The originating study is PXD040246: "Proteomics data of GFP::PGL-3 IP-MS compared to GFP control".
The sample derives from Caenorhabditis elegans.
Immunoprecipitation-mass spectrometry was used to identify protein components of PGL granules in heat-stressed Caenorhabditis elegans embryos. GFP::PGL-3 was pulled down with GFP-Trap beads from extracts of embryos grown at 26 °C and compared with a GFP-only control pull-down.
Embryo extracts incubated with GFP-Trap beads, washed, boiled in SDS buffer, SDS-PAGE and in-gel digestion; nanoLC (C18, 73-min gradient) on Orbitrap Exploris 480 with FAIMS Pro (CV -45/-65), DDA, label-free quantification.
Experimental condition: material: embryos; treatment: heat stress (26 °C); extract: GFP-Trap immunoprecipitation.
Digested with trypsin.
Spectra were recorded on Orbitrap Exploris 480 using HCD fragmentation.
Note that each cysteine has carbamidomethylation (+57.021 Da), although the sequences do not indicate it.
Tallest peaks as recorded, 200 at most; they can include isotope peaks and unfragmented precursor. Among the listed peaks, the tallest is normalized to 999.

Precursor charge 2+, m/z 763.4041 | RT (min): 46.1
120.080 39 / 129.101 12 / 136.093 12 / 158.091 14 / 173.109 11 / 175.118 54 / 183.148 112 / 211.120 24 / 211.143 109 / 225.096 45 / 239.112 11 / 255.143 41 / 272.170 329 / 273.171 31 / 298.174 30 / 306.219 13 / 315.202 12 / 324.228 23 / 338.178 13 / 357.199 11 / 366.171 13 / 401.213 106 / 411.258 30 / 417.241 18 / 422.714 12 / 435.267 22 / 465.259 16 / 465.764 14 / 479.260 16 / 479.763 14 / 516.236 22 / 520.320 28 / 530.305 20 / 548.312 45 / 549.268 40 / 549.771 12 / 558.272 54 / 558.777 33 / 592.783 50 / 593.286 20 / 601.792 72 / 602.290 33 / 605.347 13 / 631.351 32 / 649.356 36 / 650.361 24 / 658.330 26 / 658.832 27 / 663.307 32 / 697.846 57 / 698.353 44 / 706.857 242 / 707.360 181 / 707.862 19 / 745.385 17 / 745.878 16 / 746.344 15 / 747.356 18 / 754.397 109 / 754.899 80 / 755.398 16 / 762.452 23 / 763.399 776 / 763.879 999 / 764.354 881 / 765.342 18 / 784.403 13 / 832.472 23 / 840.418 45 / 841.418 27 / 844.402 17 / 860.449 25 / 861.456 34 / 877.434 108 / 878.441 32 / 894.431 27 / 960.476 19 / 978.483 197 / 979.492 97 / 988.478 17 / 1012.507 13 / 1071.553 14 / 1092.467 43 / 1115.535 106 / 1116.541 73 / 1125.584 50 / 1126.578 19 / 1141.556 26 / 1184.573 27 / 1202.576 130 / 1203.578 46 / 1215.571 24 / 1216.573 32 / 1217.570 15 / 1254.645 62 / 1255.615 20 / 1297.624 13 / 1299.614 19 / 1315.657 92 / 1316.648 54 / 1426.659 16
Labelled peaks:
175.118	y1
272.170	y2
401.213	y3
516.236	y4
663.307	y5
877.434	y7
978.483	y8
1115.535	y9
558.272	y9 2+
1202.576	y10
601.792	y10 2+
1315.657	y11
658.330	y11 2+
706.857	y12 2+
211.143	b2
324.228	b3
411.258	b4
548.312	b5
649.356	b6
1125.584	b10
1254.645	b11
158.091	y1-NH3
255.143	y2-NH3
746.344	y6-H2O
960.476	y8-H2O
549.268	y9-H2O 2+
1184.573	y10-H2O
592.783	y10-H2O 2+
697.846	y12-H2O 2+
306.219	b3-H2O
530.305	b5-H2O
631.351	b6-H2O
183.148	a2
520.320	a5
754.397	parent-H2O 2+
763.399	parent 2+
211.120	int HT-CO
225.096	int SH
239.112	int HT
298.174	int PLS
338.178	int LSH
120.080	immonium F
273.171	y2 isotope
549.771	y9-H2O 2+ isotope
558.777	y9 2+ isotope
593.286	y10-H2O 2+ isotope
602.290	y10 2+ isotope
650.361	b6 isotope
658.832	y11 2+ isotope
698.353	y12-H2O 2+ isotope
707.360	y12 2+ isotope
707.862	y12 2+ 2nd isotope
754.899	parent-H2O 2+ isotope
755.398	parent-H2O 2+ 2nd isotope
878.441	y7 isotope
979.492	y8 isotope
1116.541	y9 isotope
1126.578	b10 isotope
1203.578	y10 isotope
Match: LPLSHTITFDEPR
Reliability: near certain
Other possibilities: none close
Mods: none
Theoretical neutral mass: 1524.7936 Da
Mass error: +0.0 ppm
Intensity explained: 61%
Bond coverage: 11 of 12
Protein's organism: Caenorhabditis elegans
Order not fixed by the main ion series: I7-T8